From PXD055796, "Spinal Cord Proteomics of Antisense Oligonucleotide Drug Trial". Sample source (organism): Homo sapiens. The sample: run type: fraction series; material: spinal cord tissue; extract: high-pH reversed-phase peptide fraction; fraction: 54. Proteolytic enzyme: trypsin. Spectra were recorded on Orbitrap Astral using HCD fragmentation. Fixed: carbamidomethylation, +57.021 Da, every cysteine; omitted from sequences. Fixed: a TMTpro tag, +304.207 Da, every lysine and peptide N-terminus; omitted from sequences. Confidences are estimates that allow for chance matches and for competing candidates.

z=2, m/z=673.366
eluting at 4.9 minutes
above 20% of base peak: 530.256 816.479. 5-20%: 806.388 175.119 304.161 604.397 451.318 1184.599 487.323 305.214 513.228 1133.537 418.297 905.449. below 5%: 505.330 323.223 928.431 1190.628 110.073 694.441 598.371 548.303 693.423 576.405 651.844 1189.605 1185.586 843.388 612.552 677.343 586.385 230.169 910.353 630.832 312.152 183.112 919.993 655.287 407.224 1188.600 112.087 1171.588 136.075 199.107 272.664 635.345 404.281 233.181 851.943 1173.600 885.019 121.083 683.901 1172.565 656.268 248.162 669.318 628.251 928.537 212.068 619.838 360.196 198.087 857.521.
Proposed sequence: LSVPDPEER
Chance of being right: 99%
Modifications: only the fixed ones; Theoretical neutral mass: 1344.7210 Da; Share of listed intensity explained: 57%; Source protein: FYVE, RhoGEF and PH domain-containing protein 3 (FGD3, Q5JSP0); Residues: 657-665; Order taken from the database: P4-D5, P6-E7
Peak annotations: 112.087 imm. R-17 | 175.119 y1 | 304.161 y2 | 305.214 tag ion | 312.152 int VPD | 418.297 b1 | 487.323 b2-18 | 505.330 b2 | 513.228 y4-17 | 530.256 y4 | 576.405 a3 | 586.385 b3-18 | 604.397 b3 | 628.251 y5-17 | 816.479 b5 | 928.431 y8